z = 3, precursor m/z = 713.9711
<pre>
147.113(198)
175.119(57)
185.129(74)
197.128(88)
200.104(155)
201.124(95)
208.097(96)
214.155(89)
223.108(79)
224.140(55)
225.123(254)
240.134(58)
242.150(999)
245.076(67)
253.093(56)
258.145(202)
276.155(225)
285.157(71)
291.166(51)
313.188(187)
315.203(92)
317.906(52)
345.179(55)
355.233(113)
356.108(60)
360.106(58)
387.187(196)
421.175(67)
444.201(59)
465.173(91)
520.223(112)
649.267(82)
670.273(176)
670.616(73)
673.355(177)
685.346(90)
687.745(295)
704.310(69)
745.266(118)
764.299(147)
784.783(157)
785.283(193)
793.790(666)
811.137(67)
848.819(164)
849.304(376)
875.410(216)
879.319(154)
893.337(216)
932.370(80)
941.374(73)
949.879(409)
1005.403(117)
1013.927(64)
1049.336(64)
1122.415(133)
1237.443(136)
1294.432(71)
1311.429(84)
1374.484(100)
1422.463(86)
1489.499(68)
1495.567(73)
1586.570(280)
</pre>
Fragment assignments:
y(1) 147.113
y(2) 276.155
y(4) 520.223
y(5) 649.267
y(6) 764.299
y(7) 879.319
y(9) 1122.415
y(10) 1237.443
y(11) 1374.484
y(11) 2+ 687.745
y(12) 2+ 745.266
y(13) 1586.570
y(13) 2+ 793.790
y(15) 2+ 893.337
y(16) 2+ 949.879
b(2) 242.150
b(3) 355.233
y(2)-H2O 258.145
y(3)-H2O 387.187
y(13)-H2O 2+ 784.783
y(13)-NH3 2+ 785.283
y(14)-H2O 2+ 848.819
y(14)-NH3 2+ 849.304
y(16)-NH3 2+ 941.374
y(17)-NH3 2+ 1005.403
b(2)-H2O 224.140
b(2)-NH3 225.123
a(2) 214.155
LA internal 185.129
AQ internal 200.104
ED internal 245.076
DH internal 253.093
QLA internal 313.188
EDD internal 360.106
PDHD internal 465.173
Likeliest peptide: LQLAQPDHDNEDDEDEEK (near certain)
PTMs: none
Molecular formula: C86H130N24O40
Theoretical neutral mass: 2138.8876 Da
Share of listed intensity explained: 74%
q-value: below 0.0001
Observed mass: 2138.891 Da

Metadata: The runs appear to be proteomic (1 µg total) injections of what may be sand samples, possibly extracted with acetic acid. They fall into two groups (e1 and e2) with three runs each. The protein sample was treated with trypsin for digestion. Ions fragmented via HCD.